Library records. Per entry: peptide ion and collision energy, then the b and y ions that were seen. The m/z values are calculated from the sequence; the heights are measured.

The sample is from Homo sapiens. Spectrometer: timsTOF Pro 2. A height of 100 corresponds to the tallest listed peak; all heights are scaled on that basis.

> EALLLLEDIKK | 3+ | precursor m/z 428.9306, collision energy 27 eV
peak 275.208 44 "y2"
peak 314.171 69 "b3"
peak 373.226 23 "y6(2+)"
peak 388.292 80 "y3"
peak 429.768 78 "y7(2+)"
peak 486.310 64 "y8(2+)"
peak 503.319 62 "y4"
peak 632.361 100 "y5"
peak 745.445 86 "y6"
peak 858.529 37 "y7"
peak 971.614 28 "y8"

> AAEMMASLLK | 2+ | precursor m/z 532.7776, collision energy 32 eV
peak 272.124 68 "b3"
peak 373.281 33 "y3"
peak 460.313 47 "y4"
peak 531.350 46 "y5"
peak 534.205 57 "b5"
peak 662.391 100 "y6"
peak 793.431 60 "y7"
peak 922.474 50 "y8"

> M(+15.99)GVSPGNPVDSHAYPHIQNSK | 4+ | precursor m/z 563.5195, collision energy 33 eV
peak 348.188 55 "y3"
peak 391.165 100 "b4"
peak 476.246 60 "y4"
peak 545.239 46 "b6"
peak 589.330 45 "y5"
peak 597.804 49 "y10(2+)"
peak 641.320 97 "y11(2+)"
peak 659.282 27 "b7"
peak 698.834 49 "y12(2+)"
peak 726.389 72 "y6"
peak 748.368 47 "y13(2+)"
peak 796.894 50 "y14(2+)"
peak 823.442 50 "y7"
peak 882.427 62 "y16(2+)"
peak 986.505 21 "y8"

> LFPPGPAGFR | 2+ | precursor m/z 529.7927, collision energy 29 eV
peak 358.213 67 "b3"
peak 379.209 41 "y3"
peak 450.246 37 "y4"
peak 455.265 24 "b4"
peak 547.299 22 "y5"
peak 604.320 100 "y6"
peak 701.373 91 "y7"
peak 798.426 74 "y8"

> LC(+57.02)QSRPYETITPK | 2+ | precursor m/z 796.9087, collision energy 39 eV
peak 244.166 100 "y2"
peak 274.122 62 "b2"
peak 345.213 68 "y3"
peak 458.297 54 "y4"
peak 559.345 72 "y5"
peak 645.314 41 "b5"
peak 948.504 37 "y8"
peak 1034.472 49 "b8"
peak 1191.637 32 "y10"
peak 1248.604 45 "b10"
peak 1349.652 26 "b11"

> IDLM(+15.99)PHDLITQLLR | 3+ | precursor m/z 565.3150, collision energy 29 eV
peak 419.692 100 "b7(2+)"
peak 603.354 97 "y10(2+)"
peak 630.393 66 "y5"
peak 733.413 73 "y12(2+)"
peak 790.927 93 "y13(2+)"
peak 856.561 41 "y7"
peak 951.460 68 "b8"

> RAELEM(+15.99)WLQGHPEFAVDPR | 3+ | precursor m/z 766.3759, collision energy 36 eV
peak 272.172 58 "y2"
peak 486.267 87 "y4"
peak 746.350 82 "b6"
peak 1013.478 100 "b17(2+)"
peak 1230.594 31 "b10"

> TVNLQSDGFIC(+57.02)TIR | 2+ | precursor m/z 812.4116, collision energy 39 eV
peak 315.166 76 "b3"
peak 389.251 57 "y3"
peak 428.250 100 "b4"
peak 549.281 53 "y4"
peak 556.309 54 "b5"
peak 643.341 45 "b6"
peak 758.368 35 "b7"
peak 809.434 28 "y6"
peak 981.482 47 "y8"
peak 1068.514 57 "y9"
peak 1196.573 41 "y10"
peak 1423.700 17 "y12"

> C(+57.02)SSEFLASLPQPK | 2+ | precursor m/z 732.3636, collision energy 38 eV
peak 248.070 43 "b2"
peak 464.145 68 "b4"
peak 469.277 50 "y4"
peak 582.361 71 "y5"
peak 611.213 67 "b5"
peak 669.393 40 "y6"
peak 724.297 44 "b6"
peak 740.430 100 "y7"
peak 795.334 87 "b7"
peak 853.514 59 "y8"
peak 1000.583 31 "y9"
peak 1129.625 35 "y10"
peak 1216.657 40 "y11"

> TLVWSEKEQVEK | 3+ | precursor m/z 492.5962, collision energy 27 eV
peak 488.751 30 "y8(2+)"
peak 503.282 12 "y4"
peak 581.791 42 "y9(2+)"
peak 587.319 25 "b5"
peak 631.325 100 "y10(2+)"
peak 632.325 43 "y5"
peak 687.867 36 "y11(2+)"
peak 760.420 23 "y6"
peak 889.463 34 "y7"
peak 976.495 27 "y8"
peak 1162.574 25 "y9"

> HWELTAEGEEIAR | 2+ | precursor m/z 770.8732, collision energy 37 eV
peak 324.146 84 "b2"
peak 453.188 47 "b3"
peak 566.272 61 "b4"
peak 667.320 39 "b5"
peak 674.347 65 "y6"
peak 738.357 93 "b6"
peak 803.389 59 "y7"
peak 874.427 100 "y8"
peak 975.474 70 "y9"
peak 1088.558 74 "y10"
peak 1217.601 62 "y11"

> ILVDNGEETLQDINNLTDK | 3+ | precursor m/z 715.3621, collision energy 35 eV
peak 227.175 88 "b2"
peak 326.244 100 "b3"
peak 441.271 93 "b4"
peak 587.309 64 "y10(2+)"
peak 704.357 38 "y6"
peak 852.408 88 "y15(2+)"
peak 909.921 80 "y16(2+)"
peak 959.455 73 "y17(2+)"
peak 971.468 35 "b9"
peak 1015.997 20 "y18(2+)"
peak 1060.527 71 "y9"

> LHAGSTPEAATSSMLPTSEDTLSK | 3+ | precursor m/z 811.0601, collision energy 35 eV
peak 251.150 47 "b2"
peak 397.196 42 "b8(2+)"
peak 432.714 46 "b9(2+)"
peak 466.241 41 "b5"
peak 468.233 70 "b10(2+)"
peak 489.243 88 "y9(2+)"
peak 518.757 62 "b11(2+)"
peak 545.785 38 "y10(2+)"
peak 562.273 27 "b12(2+)"
peak 563.304 32 "y5"
peak 567.289 39 "b6"
peak 605.789 100 "b13(2+)"
peak 654.821 40 "y12(2+)"
peak 671.309 38 "b14(2+)"
peak 692.346 36 "y6"
peak 727.851 89 "b15(2+)"
peak 779.378 27 "y7"
peak 826.901 55 "b17(2+)"
peak 864.421 35 "b9"
peak 880.426 35 "y8"
peak 935.458 22 "b10"
peak 977.479 64 "y9"
peak 1090.563 51 "y10"
peak 1210.570 42 "b13"
peak 1221.603 37 "y11"
peak 1308.635 45 "y12"
peak 1341.610 16 "b14"
peak 1454.694 43 "b15"

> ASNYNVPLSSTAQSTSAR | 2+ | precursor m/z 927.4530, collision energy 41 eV
peak 333.188 37 "y3"
peak 436.183 58 "b4"
peak 521.268 21 "y5"
peak 550.226 100 "b5"
peak 649.294 39 "b6"
peak 720.363 33 "y7"
peak 821.411 46 "y8"
peak 908.443 43 "y9"
peak 946.463 30 "b9"
peak 995.475 26 "y10"
peak 1033.495 97 "b10"
peak 1205.580 29 "b12"
peak 1205.612 31 "y12"